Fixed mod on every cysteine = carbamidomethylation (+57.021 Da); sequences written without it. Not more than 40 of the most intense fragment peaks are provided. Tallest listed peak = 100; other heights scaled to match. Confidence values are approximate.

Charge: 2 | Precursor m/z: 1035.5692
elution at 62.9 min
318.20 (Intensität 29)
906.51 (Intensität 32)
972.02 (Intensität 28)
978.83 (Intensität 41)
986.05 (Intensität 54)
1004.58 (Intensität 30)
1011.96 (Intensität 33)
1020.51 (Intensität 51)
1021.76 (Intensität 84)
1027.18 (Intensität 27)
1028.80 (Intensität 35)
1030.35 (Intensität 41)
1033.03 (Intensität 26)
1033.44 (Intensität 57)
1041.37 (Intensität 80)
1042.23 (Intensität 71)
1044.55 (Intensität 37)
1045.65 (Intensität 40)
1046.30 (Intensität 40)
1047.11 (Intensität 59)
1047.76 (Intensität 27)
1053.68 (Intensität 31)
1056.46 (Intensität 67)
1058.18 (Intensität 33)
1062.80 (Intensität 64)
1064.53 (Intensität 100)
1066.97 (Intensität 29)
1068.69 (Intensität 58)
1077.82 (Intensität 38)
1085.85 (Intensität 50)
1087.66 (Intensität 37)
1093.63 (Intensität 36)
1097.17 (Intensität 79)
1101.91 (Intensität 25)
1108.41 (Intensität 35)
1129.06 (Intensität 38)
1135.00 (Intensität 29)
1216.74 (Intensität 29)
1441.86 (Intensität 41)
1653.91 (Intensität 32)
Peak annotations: 1216.74 [y(10)] | 1441.86 [y(12)] | 1653.91 [y(14)] | 318.20 [b(3)] | 1064.53 [b(10)] | 1047.76 [b(10)-NH3]
Best candidate: FIGVPDPQPIFDTLLEIR
Posterior probability: 90%
Other contenders: -
Formula: C98H152N22O27; From protein: Radical SAM domain protein (Nmar_0217, A9A2Y5); Location: 194-211; Organism: Nitrosopumilus maritimus

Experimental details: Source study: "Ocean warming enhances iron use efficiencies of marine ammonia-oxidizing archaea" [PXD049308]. The sample comes from Nitrosopumilus maritimus SCM1. Recorded for this sample: strain: SCM1; material: whole cells; medium: trace metal clean medium with 1 mM ammonia. Peptides were generated by digestion with trypsin. Acquired on Orbitrap Fusion. Expect fragment mass errors of up to 0.5 m/z.